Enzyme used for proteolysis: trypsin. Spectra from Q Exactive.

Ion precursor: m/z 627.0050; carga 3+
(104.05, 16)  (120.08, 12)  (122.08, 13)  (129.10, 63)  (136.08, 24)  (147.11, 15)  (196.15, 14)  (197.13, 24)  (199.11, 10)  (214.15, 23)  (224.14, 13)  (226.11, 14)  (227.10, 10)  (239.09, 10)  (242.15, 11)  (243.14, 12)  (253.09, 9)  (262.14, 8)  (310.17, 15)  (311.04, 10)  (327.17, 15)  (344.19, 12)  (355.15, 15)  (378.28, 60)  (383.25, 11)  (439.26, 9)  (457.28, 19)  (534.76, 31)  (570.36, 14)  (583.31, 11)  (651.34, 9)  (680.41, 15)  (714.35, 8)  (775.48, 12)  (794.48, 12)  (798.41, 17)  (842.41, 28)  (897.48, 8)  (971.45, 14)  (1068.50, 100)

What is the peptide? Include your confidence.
{"QLITNKIPEGAMTTAYK": "99%"}

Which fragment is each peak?
y10	1068.50
y1-H2O	129.10
y10(2+)	534.76
y8	842.41
immonium Y	136.08
a2	214.15
int ITNK	457.28
immonium M	104.05
b6-H2O	680.41
y2	310.17
y1	147.11
y9	971.45
b2-H2O	224.14
b7-NH3	794.48
int TNK	344.19
y5	583.31
b2	242.15
b4-NH3	439.26
y6	714.35

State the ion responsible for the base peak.
m/z 1068.50 is y10: the last 10 residues (PEGAMTTAYK), charge 1+.

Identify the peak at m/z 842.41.
That's y8 at m/z 842.41, in other words the last 8 residues (GAMTTAYK), charge 1+.